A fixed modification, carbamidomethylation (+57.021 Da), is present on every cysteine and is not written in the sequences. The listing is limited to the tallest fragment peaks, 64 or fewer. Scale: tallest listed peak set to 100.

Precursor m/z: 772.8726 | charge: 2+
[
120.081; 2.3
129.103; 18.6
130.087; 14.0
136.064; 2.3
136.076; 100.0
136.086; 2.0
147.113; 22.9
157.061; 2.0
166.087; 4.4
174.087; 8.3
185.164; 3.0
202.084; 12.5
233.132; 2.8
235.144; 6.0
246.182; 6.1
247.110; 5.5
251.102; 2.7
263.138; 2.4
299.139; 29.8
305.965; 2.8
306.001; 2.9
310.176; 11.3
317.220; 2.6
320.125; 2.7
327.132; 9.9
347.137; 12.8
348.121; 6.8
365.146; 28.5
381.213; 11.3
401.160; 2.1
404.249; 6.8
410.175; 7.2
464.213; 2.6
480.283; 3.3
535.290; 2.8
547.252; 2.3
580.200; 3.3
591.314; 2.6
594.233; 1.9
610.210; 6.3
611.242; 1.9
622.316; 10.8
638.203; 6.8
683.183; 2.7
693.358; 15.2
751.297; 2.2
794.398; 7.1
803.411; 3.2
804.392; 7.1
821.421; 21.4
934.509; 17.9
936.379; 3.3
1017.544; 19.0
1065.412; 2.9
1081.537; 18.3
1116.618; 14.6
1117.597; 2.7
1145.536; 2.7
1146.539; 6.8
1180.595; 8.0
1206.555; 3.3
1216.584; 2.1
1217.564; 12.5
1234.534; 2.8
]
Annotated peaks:
| m/z | ion |
|---|---|
| 136.076 | immonium Y |
| 365.146 | b3 |
| 147.113 | y1 |
| 821.421 | y8 |
| 1017.544 | y10-CH4SO |
| 129.103 | y1-H2O |
| 1081.537 | y10 |
| 934.509 | y9 |
| 693.358 | y7 |
| 130.087 | y1-NH3 |
| 347.137 | b3-H2O |
| 202.084 | b2 |
| 622.316 | y6 |
| 174.087 | a2 |
| 1180.595 | y11 |
| 410.175 | YVM(ox) internal |
| 804.392 | y8-NH3 |
| 348.121 | b3-NH3 |
| 404.249 | y4 |
| 246.182 | y2 |
| 235.144 | YV-CO internal |
| 247.110 | VM(ox) internal |
| 803.411 | y8-H2O |
| 535.290 | y5 |
| 251.102 | SY internal |
| 464.213 | b4 |
| 317.220 | y3 |
| 263.138 | YV internal |
| 547.252 | b5-CH4SO |
| 611.242 | b5 |
| 594.233 | b5-NH3 |
Putative peptide: NSYVM(ox)IQASMSAVK
Confidence in the match: confident
Calculated monoisotopic mass: 1543.7375 Da; Mass error: -4.4 ppm; Cleavages seen: 12 of 13; Organism: Clostridioides difficile; Residues the ladder does not order: N1-S2

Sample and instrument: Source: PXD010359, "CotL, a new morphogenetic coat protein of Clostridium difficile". Material from Clostridioides difficile 630 was analysed. Recorded for this sample: strain: 630; material: spores; extract: total spore proteins, urea 8 M. The sample was digested using trypsin. Which instrument and fragmentation? Q Exactive HF and HCD.